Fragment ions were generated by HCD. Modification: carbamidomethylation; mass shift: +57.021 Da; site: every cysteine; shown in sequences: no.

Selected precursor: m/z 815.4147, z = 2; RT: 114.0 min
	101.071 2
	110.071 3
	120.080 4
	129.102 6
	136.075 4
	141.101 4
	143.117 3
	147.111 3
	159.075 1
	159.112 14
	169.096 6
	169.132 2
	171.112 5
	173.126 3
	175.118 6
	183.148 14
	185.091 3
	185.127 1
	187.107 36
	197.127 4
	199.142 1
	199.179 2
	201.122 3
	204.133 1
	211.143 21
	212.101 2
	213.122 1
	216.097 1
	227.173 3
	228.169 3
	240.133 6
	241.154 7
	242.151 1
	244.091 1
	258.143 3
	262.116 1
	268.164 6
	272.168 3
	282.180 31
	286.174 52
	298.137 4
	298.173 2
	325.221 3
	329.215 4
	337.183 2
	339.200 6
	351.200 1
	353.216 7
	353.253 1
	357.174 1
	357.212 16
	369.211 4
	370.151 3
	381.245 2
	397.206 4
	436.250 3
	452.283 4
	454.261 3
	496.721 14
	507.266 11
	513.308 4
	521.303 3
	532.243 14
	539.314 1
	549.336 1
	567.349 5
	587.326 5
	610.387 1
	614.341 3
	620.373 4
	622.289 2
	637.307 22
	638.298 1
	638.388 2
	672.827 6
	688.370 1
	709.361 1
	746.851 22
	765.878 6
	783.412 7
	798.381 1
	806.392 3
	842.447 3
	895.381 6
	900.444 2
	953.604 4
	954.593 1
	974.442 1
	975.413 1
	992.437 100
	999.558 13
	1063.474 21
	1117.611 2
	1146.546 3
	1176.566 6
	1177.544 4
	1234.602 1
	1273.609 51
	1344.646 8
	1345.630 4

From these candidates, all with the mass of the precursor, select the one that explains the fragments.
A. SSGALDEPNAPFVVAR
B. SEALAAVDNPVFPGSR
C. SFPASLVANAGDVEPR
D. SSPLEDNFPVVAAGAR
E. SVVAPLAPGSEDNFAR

E, namely SVVAPLAPGSEDNFAR.

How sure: confident, 99%
Ions assigned: [(175.118, "y1+"), (507.266, "y4+"), (622.289, "y5+"), (895.381, "y8+"), (992.437, "y9+"), (496.721, "y9++"), (1063.474, "y10+"), (532.243, "y10++"), (1176.566, "y11+"), (1273.609, "y12+"), (637.307, "y12++"), (1344.646, "y13+"), (672.827, "y13++"), (187.107, "b2+"), (286.174, "b3+"), (357.212, "b4+"), (454.261, "b5+"), (567.349, "b6+"), (638.388, "b7+"), (975.413, "y9-NH3+"), (169.096, "b2-H2O+"), (268.164, "b3-H2O+"), (339.200, "b4-H2O+"), (436.250, "b5-H2O+"), (549.336, "b6-H2O+"), (620.373, "b7-H2O+"), (159.112, "a2+"), (329.215, "a4+"), (610.387, "a7+"), (143.117, "VA-CO internal"), (171.112, "VA internal"), (183.148, "PL-CO internal"), (185.127, "LA internal"), (199.142, "VV internal"), (211.143, "PL internal"), (262.116, "NF internal"), (282.180, "APL internal"), (353.216, "APLA internal"), (381.245, "VAPL internal"), (120.080, "imm(F)")]